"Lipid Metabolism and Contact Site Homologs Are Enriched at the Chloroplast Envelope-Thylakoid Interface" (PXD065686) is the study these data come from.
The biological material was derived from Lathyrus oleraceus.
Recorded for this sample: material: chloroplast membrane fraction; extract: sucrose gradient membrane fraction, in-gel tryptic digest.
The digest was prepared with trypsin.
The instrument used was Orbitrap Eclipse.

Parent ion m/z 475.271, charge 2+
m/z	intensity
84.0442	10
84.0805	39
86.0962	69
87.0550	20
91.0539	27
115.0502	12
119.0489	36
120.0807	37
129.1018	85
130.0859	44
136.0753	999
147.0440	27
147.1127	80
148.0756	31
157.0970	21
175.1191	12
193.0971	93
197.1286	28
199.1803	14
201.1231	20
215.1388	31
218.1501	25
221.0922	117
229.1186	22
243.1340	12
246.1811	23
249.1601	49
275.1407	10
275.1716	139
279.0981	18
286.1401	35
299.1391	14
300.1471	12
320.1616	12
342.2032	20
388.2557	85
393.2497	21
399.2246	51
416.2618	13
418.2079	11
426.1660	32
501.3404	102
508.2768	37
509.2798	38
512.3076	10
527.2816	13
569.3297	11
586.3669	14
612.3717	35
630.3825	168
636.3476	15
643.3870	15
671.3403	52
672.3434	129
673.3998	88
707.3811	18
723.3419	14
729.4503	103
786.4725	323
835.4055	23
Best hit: YGVELIGAK [almost certain]
Mods: none
Formula: C44H72N10O13
Calculated monoisotopic mass: 948.5280 Da
Intensity explained: 75%
Bond coverage: 8 of 8
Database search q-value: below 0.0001
Protein match: Carbamoyl phosphate synthase arginine-specific large chain, chloroplastic (KIW84_057661, A0A9D5AP59)
Location: 189-197
Measured neutral mass: 948.527 Da
Annotation: Imm-Y = 136.0753, y8+ = 786.4725, y6+ = 630.3825, y3+ = 275.1716, b2+ = 221.0922, y7+ = 729.4503, y5+ = 501.3404, a2+ = 193.0971, y1-H2O+ = 129.1018, y4+ = 388.2557, y1+ = 147.1127, Imm-L/I = 86.0962, int(GVEL) = 399.2246, y1-NH3+ = 130.0859, Imm-K-NH3 = 84.0805, int(GVE) = 286.1401, y6-H2O+ = 612.3717, int(EL-CO) = 215.1388, y2+ = 218.1501, int(VE) = 229.1186, int(GV) = 157.0970, y2-NH3+ = 201.1231, int(VEL) = 342.2032, b3+ = 320.1616, int(EL) = 243.1340, Imm-E-H2O = 84.0442